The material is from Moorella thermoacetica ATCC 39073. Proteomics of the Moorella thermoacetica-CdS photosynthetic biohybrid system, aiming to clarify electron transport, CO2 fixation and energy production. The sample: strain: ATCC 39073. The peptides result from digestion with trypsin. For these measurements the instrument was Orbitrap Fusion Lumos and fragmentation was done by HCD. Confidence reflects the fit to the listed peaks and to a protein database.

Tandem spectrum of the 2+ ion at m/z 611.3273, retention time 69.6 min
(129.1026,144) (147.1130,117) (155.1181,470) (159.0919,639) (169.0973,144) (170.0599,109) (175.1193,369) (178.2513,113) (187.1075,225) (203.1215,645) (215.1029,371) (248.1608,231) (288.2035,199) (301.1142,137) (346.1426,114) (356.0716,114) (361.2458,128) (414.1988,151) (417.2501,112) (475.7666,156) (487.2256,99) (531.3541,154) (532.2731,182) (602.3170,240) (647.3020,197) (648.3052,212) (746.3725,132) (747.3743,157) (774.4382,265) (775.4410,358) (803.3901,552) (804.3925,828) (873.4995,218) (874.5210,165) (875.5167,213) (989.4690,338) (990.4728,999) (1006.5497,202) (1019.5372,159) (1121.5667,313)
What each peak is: none made
Interpretation: unknown